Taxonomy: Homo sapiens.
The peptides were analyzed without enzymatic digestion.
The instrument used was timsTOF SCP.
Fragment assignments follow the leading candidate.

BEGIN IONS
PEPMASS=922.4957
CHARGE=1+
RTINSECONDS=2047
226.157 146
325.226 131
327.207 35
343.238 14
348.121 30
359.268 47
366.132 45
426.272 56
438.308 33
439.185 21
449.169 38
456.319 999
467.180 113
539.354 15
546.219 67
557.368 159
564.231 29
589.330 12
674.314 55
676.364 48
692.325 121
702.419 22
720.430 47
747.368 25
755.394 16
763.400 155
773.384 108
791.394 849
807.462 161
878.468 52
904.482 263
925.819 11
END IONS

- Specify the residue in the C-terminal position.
  It is leucine or isoleucine (L/I).

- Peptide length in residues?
  Residues: 8.

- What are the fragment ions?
  359.268	y_3 +KVI
456.319	y_4 +P
557.368	y_5 +T
720.430	y_6 +Y
807.462	y_7 +S
366.132	b_3 +DSY
467.180	b_4 +T
564.231	b_5 +P
692.325	b_6 +K
791.394	b_7 +V
438.308	y_4-H2O
539.354	y_5-H2O
702.419	y_6-H2O
449.169	b_4-H2O
546.219	b_5-H2O
674.314	b_6-H2O
773.384	b_7-H2O
439.185	a_4
763.400	a_7
904.482	p-H2O
226.157	PK internal
325.226	PKV internal
327.207	TPK internal
426.272	TPKV internal

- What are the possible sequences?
  DSYTPKVI
Confidence: firm, 99%